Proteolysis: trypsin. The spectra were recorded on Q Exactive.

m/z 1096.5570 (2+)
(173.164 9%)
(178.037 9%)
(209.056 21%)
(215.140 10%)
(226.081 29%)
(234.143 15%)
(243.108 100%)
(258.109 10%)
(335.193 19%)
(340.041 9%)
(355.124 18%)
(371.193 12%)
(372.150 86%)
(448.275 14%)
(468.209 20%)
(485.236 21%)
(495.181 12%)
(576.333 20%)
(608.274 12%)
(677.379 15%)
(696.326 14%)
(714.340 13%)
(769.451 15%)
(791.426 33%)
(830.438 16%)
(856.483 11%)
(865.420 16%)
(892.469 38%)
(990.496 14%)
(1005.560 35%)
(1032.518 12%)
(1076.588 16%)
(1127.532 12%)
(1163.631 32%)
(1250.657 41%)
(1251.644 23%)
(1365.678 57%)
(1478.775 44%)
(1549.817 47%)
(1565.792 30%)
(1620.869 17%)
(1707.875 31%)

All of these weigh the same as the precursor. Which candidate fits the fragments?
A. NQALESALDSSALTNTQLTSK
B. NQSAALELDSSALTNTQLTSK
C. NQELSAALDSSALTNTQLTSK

The peptide is NQELSAALDSSALTNTQLTSK (C). Per candidate, the matched b and y ions number 16 for A, 15 for B and 20 for C.

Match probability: 0.99
Marked peaks: 215.140 LT internal, 226.081 b2-NH3, 234.143 y2, 243.108 b2, 258.109 QE internal, 335.193 y3, 355.124 b3-NH3, 371.193 QEL internal, 372.150 b3, 448.275 y4, 468.209 b4-NH3, 485.236 b4, 576.333 y5, 677.379 y6, 696.326 b7-H2O, 714.340 b7, 791.426 y7, 892.469 y8, 1005.560 y9, 1076.588 y10, 1163.631 y11, 1250.657 y12, 1365.678 y13, 1478.775 y14, 1549.817 y15, 1620.869 y16, 1707.875 y17